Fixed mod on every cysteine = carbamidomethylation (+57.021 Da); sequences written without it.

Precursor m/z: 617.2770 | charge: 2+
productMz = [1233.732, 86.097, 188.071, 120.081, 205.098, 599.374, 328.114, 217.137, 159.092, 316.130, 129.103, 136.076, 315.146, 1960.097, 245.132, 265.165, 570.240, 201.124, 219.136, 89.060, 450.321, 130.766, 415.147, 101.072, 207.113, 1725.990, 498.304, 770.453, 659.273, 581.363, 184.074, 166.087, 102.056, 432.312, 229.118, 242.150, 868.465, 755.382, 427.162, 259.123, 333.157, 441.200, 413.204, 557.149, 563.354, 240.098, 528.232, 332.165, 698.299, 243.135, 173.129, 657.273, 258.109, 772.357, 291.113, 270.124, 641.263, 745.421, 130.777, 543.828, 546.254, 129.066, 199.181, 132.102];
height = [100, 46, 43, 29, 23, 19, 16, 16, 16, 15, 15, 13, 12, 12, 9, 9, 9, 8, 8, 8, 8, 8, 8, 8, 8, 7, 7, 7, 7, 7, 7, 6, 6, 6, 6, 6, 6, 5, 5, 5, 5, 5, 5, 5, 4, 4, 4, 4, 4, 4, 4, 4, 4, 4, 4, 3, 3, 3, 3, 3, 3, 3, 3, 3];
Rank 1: MLSPDDIEQW - 99%
Mods: none
Theoretical neutral mass: 1232.5383 Da
Intensity explained: 34%
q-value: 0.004
Source protein: Cellular tumor antigen p53 (TP53, P04637)
Location: 44-53
Organism: Homo sapiens
Observed mass: 1232.539 Da
Order taken from the database: M1-L2, P4-D6
Fragment ions: imm L/I 86.097; y1 205.098; int PDD 328.114; a2 217.137; imm W 159.092; y2-NH3 316.130; y2-H2O 315.146; b2 245.132; int PDDIE 570.240; int SPDD 415.147; imm Q 101.072; b6 659.273; imm E 102.056; y2 333.157; int PDDI 441.200; int LSPD 413.204; b3 332.165; int PDDIEQ 698.299; b7 772.357; b6-H2O 641.263

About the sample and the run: Source organism: Homo sapiens. Cell pellets lysed in detergent buffer, MHC-I complexes immunoprecipitated with W6/32 beads, acid-eluted, peptides desalted on C18 stage tips; nanoLC C18 (56 or 106 min gradient) on Q Exactive HF, positive mode, top-20 DDA. No protease was added before measurement. Which instrument? Q Exactive HF.